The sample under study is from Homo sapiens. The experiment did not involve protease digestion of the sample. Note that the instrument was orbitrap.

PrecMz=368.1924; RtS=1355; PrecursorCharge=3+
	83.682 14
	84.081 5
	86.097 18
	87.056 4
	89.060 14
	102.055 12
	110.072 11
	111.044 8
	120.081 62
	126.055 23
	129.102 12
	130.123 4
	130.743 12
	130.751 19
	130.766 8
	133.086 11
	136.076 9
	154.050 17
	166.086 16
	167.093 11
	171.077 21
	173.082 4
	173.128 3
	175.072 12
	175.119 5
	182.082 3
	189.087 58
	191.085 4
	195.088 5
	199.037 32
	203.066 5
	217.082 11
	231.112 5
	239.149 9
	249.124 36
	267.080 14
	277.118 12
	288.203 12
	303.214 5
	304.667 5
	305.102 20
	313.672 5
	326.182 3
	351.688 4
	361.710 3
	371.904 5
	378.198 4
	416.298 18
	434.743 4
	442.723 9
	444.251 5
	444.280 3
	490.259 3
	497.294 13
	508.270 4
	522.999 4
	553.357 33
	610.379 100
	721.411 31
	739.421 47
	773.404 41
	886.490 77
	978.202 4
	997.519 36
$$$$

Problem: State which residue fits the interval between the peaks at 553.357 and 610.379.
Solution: The residue mass of glycine (G) is 57.021, which matches the gap of 57.022.

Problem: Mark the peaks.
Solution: y2 = 288.203 | y3 = 416.298 | y4 = 553.357 | y5 = 610.379 | y6 = 739.421 | y7 = 886.490 | y8++ = 508.270 | b2 = 217.082 | y6-H2O = 721.411 | y7-H2O++ = 434.743 | y8-H2O = 997.519 | a2 = 189.087 | internal GH-CO = 167.093 | internal GH = 195.088 | internal EF-CO = 249.124 | internal EF = 277.118 | imm K-NH3 = 84.081 | imm L/I = 86.097 | imm E = 102.055 | imm H = 110.072 | imm F = 120.081

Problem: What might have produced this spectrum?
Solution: SEFEGHKRI [very strong]

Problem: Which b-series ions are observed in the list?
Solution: b2.